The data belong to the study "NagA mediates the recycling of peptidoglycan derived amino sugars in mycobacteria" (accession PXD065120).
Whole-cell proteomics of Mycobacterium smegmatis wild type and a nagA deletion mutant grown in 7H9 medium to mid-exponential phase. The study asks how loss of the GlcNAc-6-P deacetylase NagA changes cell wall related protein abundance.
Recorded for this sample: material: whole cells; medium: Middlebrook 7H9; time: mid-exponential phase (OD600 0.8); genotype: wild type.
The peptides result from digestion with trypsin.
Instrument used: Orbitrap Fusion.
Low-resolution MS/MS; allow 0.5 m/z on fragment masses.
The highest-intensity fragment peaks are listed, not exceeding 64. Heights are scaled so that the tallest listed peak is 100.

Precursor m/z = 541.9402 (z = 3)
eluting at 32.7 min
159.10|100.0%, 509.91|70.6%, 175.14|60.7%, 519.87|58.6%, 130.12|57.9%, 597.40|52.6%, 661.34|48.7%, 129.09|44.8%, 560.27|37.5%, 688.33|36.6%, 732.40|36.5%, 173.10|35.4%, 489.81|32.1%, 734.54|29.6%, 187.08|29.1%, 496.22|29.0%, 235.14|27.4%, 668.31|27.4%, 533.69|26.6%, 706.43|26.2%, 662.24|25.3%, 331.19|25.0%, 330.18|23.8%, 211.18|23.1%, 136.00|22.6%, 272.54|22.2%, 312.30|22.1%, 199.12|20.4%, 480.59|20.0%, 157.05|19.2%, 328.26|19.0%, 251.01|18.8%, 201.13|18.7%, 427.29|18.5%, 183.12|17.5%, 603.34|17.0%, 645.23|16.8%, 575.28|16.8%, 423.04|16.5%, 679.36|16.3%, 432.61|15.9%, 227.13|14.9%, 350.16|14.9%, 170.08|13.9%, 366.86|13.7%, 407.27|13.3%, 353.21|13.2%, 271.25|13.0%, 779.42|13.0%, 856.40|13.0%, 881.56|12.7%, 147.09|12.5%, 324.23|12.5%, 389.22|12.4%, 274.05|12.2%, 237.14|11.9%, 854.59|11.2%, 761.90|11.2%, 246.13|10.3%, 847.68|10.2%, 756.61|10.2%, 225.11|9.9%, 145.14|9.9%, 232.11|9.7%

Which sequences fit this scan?
HPLITGSWATTM(ox)HR
Match confidence: very strong
Could also be: none

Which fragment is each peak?
159.10 [immonium W], 175.14 [y1], 235.14 [b2], 312.30 [y2], 331.19 [y5(2+) or b3-17], 366.86 [y6(2+)], 560.27 [y4], 661.34 [y5], 662.24 [y5 M+1], 706.43 [b7], 732.40 [y6]

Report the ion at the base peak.
That peak, m/z 159.10, is immonium W: the immonium ion of tryptophan.

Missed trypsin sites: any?
None were missed.